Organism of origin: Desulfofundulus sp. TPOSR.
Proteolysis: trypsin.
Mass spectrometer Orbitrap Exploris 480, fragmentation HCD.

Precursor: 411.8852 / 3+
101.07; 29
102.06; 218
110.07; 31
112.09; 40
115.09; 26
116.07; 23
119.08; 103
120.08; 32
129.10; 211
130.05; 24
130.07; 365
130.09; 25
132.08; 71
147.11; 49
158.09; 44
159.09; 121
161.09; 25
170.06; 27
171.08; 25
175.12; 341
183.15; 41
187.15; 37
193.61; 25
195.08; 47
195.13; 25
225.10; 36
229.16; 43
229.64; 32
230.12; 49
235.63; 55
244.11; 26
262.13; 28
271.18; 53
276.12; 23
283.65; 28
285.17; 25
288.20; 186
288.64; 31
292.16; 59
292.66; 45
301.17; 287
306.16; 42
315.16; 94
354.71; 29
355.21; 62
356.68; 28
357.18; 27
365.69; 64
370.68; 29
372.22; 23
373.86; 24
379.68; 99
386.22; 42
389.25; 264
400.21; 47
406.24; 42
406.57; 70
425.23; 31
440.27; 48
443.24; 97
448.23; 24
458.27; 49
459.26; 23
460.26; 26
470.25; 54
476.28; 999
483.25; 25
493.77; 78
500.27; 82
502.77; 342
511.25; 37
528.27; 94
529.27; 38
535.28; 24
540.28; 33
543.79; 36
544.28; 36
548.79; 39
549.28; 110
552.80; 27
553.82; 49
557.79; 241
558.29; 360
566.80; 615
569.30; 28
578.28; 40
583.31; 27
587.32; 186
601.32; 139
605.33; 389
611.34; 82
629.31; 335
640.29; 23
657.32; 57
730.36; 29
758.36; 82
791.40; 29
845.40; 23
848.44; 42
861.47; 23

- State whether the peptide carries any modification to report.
  No, there is none to report.

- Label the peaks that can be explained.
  {"175.12": "y1 +R", "288.20": "y2 +L", "389.25": "y3 +T", "195.13": "y3++", "476.28": "y4 +S", "605.33": "y5 +E", "791.40": "y6 +W", "848.44": "y7 +G", "502.77": "y8++ +R", "566.80": "y9++ +Q", "230.12": "b2 +TQ", "386.22": "b3 +R", "193.61": "b3++", "443.24": "b4 +G", "629.31": "b5 +W", "315.16": "b5++", "758.36": "b6 +E", "379.68": "b6++", "845.40": "b7 +S", "158.09": "y1-NH3", "271.18": "y2-NH3", "458.27": "y4-H2O", "459.26": "y4-NH3", "229.64": "y4-H2O++", "587.32": "y5-H2O", "493.77": "y8-H2O++", "557.79": "y9-H2O++", "558.29": "y9-NH3++", "425.23": "b4-H2O", "306.16": "b5-H2O++", "370.68": "b6-H2O++", "601.32": "a5", "730.36": "a6", "244.11": "int. GW", "285.17": "int. QR", "400.21": "int. RGW", "528.27": "int. QRGW", "101.07": "Q immonium", "102.06": "E immonium", "112.09": "R-NH3 immonium", "159.09": "W immonium"}

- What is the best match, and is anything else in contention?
  - TQRGWESTLR	0.99

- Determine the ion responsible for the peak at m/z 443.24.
  m/z 443.24 is b4: the first 4 residues (TQRG), charge 1+.

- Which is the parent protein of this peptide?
  Starch/carbohydrate-binding module (Family 53) (SAMN02745219_01988, A0A1M6HEF0, Desulfofundulus thermosubterraneus), residues 61 to 70.

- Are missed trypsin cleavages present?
  1, on the C-terminal side of R3.